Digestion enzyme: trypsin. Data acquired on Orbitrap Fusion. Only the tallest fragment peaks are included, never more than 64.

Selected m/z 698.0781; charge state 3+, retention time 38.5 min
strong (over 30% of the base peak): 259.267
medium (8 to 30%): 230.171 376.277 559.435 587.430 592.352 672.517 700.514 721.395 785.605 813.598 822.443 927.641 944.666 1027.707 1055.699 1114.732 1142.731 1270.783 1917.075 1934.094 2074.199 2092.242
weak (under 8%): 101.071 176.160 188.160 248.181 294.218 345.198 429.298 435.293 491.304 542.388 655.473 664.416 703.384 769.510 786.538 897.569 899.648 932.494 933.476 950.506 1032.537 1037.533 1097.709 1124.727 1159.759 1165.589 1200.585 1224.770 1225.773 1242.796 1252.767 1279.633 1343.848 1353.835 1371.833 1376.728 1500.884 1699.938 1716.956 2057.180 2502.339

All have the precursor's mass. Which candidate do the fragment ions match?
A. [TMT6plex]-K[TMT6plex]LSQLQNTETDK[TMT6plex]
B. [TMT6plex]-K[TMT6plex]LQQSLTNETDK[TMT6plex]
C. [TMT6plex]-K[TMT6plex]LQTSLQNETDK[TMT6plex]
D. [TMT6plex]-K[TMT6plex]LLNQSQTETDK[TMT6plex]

Candidate D. Compare the matched b and y ions: 12 for A, 10 for B, 10 for C and 20 for D.

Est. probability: 99%
Explained peaks:
mz,ion
376.277,y1
491.304,y2
592.352,y3
721.395,y4
822.443,y5
950.506,y6
1037.533,y7
1165.589,y8
1279.633,y9
587.430,b1
294.218,b1^2+
700.514,b2
813.598,b3
927.641,b4
1055.699,b5
1142.731,b6
1270.783,b7
1371.833,b8
1500.884,b9
1716.956,b11
703.384,y4-18
932.494,y6-18
933.476,y6-17
1124.727,b6-18
1353.835,b8-18
1699.938,b11-17
559.435,a1
672.517,a2
785.605,a3
899.648,a4
1027.707,a5
1114.732,a6
1242.796,a7
1343.848,a8
101.071,imm Q
230.171,whole tag